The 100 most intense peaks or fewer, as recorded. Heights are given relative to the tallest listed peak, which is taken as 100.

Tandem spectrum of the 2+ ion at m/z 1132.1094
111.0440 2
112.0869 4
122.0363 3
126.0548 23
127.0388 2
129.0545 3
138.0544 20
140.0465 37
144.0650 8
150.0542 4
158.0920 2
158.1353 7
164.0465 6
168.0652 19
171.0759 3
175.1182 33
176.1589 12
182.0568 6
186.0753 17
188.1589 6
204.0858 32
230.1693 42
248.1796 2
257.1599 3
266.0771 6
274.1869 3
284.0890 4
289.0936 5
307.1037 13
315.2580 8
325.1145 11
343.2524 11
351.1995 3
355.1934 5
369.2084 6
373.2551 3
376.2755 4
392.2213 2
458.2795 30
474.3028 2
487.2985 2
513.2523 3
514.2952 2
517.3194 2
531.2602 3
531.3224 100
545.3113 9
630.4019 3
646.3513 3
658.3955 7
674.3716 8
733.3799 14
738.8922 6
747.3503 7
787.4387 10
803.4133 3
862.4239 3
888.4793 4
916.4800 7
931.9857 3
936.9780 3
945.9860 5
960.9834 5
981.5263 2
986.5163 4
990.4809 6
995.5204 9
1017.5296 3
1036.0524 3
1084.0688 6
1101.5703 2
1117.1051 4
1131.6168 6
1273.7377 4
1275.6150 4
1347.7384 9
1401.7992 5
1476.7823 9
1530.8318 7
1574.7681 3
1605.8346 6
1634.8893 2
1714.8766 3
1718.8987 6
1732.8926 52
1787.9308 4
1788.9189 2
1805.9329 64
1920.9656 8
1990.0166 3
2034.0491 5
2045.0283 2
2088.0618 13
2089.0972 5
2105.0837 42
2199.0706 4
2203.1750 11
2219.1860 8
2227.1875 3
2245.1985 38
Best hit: [+229.1629]-LDSLEEK[+229.1629]QESDGTVVR
Estimated probability: 0.99
Modified residues: a TMT 6/10/11-plex tag on the N-terminus and a TMT 6/10/11-plex tag on K7
Chemical formula: C90[13C]8H165N23[15N]2O35
Error: -2.9 ppm
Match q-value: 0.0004
Protein: Tropomyosin (NEMVEDRAFT_v1g109978, A7S9G3)
Protein positions: 71-86
Organism: Nematostella vectensis
Neutral mass: 2262.204 Da
Matched peaks: y1 at 175.1182, y2 at 274.1869, y3 at 373.2551, y4 at 474.3028, y5 at 531.3224, y6 at 646.3513, y7 at 733.3799, y8 at 862.4239, y9 at 990.4809, y10 at 1347.7384, y10^2 at 674.3716, y11 at 1476.7823, y11^2 at 738.8922, y12 at 1605.8346, y12^2 at 803.4133, y13 at 1718.8987, y14 at 1805.9329, y15 at 1920.9656, y15^2 at 960.9834, b1 at 343.2524, b2 at 458.2795, b3 at 545.3113, b4 at 658.3955, b5 at 787.4387, b6 at 916.4800, b7 at 1273.7377, b8 at 1401.7992, b9 at 1530.8318, b11 at 1732.8926, b13^2 at 945.9860, b14 at 1990.0166, b14^2 at 995.5204, b15 at 2089.0972, y1-NH3 at 158.0920, y2-NH3 at 257.1599, y5-NH3 at 514.2952, y14-H2O at 1787.9308, b11-H2O at 1714.8766, b13-H2O^2 at 936.9780, b14-H2O^2 at 986.5163, b15-H2O^2 at 1036.0524, a1 at 315.2580, a3 at 517.3194, a4 at 630.4019, a6 at 888.4793, imm. R-NH3 at 112.0869, whole tag at 230.1693, y14-H2O iso1 at 1788.9189

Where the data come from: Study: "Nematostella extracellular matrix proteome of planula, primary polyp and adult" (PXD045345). In terms of species, the sample is from Nematostella vectensis. Sample details: material: decellularized mesoglea (extracellular matrix). The protein sample was treated with trypsin for digestion. The instrument used was Q Exactive.